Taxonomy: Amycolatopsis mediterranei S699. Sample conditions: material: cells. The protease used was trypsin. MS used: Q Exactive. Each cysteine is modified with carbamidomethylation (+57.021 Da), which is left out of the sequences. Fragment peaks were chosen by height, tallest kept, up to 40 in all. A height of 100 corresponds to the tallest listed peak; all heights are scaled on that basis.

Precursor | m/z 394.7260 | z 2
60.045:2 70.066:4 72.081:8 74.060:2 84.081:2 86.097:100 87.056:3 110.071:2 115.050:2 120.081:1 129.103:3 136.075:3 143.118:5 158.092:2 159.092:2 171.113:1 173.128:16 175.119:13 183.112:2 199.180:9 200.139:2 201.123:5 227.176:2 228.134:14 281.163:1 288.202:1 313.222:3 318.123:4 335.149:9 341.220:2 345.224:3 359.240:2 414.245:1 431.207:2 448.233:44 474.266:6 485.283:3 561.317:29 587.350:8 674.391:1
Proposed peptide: GGLILCR
Posterior probability: 99%
Chemical formula: C33H61N11O9S
Precursor mass error: +0.0 ppm
Cleavages seen: 5 of 6
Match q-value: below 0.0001
Organism: Amycolatopsis mediterranei
Residues whose order the peaks leave open: none
Identified fragments: 86.097 -> imm L/I, 87.056 -> a2, 115.050 -> b2, 143.118 -> internal GL-CO, 158.092 -> y1-NH3, 171.113 -> internal GL, 175.119 -> y1, 199.180 -> internal LI-CO, 200.139 -> a3, 227.176 -> internal LI, 228.134 -> b3, 281.163 -> y4++, 313.222 -> a4, 318.123 -> y2-NH3, 335.149 -> y2, 341.220 -> b4, 431.207 -> y3-NH3, 448.233 -> y3, 561.317 -> y4